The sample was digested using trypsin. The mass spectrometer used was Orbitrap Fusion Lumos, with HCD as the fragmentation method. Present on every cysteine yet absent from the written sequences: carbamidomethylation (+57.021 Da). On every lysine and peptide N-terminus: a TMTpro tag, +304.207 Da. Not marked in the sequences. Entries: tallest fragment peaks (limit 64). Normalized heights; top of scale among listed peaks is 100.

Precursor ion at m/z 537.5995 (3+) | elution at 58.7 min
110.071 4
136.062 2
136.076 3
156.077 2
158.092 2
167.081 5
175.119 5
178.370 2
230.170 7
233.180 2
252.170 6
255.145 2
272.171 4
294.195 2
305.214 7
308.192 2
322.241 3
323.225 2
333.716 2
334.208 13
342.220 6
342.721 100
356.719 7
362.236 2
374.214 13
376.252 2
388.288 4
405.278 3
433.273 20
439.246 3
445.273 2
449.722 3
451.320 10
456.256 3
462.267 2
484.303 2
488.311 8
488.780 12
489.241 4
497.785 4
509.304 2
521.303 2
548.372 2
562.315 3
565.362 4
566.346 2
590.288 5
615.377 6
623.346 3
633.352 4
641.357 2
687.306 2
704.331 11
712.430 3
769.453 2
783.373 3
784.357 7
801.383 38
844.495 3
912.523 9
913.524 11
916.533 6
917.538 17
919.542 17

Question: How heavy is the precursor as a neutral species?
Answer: (m/z − 1.00728) × 3 = 1609.777 Da.

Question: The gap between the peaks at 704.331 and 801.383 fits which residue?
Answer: The match is proline (P): gap 97.052, residue mass 97.053.

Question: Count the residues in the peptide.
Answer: Length: 12 residues.

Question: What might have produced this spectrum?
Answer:
#1 QLS[Phospho]PPNTDAGAR 99%

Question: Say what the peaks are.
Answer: 175.119 = y1, 374.214 = y4, 489.241 = y5, 590.288 = y6, 704.331 = y7, 801.383 = y8, 449.722 = y9 2+, 433.273 = b1, 158.092 = y1-NH3, 687.306 = y7-NH3, 783.373 = y8-H2O, 784.357 = y8-NH3, 615.377 = b3-H3PO4, 712.430 = b4-H3PO4, 405.278 = a1, 305.214 = intact tag

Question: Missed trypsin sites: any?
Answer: Zero.